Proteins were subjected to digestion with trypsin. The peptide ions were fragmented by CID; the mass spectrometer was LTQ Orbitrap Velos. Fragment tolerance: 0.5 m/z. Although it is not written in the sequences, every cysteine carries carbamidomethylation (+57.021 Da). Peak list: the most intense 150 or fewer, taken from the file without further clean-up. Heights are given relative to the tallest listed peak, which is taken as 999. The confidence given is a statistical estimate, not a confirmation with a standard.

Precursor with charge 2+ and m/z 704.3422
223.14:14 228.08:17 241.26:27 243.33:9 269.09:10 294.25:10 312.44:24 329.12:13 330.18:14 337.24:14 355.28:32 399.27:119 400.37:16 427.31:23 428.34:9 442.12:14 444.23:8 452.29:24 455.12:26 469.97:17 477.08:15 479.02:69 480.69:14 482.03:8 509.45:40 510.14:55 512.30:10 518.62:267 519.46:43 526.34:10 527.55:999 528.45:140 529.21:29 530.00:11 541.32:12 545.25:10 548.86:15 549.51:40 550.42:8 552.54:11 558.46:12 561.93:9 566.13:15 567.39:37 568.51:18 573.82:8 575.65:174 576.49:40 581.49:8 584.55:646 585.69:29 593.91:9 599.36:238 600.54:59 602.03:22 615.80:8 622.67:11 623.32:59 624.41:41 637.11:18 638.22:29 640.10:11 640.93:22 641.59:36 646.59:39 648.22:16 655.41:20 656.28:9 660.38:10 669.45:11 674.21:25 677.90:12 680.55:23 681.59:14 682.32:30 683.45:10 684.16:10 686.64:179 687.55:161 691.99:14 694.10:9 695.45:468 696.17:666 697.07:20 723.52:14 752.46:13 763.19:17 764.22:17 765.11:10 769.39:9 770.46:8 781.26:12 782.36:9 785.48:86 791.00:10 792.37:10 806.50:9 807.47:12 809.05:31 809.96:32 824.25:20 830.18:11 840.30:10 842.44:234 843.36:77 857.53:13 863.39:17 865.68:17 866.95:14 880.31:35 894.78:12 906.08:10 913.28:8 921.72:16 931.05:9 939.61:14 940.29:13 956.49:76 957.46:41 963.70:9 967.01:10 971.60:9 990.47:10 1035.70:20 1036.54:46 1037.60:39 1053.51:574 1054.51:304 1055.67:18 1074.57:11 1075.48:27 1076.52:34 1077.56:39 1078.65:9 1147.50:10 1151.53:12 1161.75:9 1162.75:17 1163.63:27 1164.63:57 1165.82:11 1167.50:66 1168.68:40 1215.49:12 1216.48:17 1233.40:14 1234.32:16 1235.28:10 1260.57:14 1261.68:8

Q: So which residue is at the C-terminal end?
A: R = arginine.

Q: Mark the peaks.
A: 241.26 -> b2; 355.28 -> b3; 399.27 -> y3; 400.37 -> y3+i; 452.29 -> b4; 527.55 -> y9^2; 584.55 -> y10^2; 599.36 -> y5; 600.54 -> y5+i; 623.32 -> b6; 640.93 -> y11^2; 695.45 -> prec-18^2; 785.48 -> y6; 842.44 -> y7; 843.36 -> y7+i; 956.49 -> y8; 957.46 -> y8+i; 1036.54 -> y9-17; 1053.51 -> y9; 1054.51 -> y9+i; 1167.50 -> y10; 1168.68 -> y10+i

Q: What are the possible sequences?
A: [Formyl]-VINPNGWAESHR
Estimated confidence: 0.90
Lower-ranked matches: n/a

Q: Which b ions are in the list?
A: b2, b3, b4 and b6.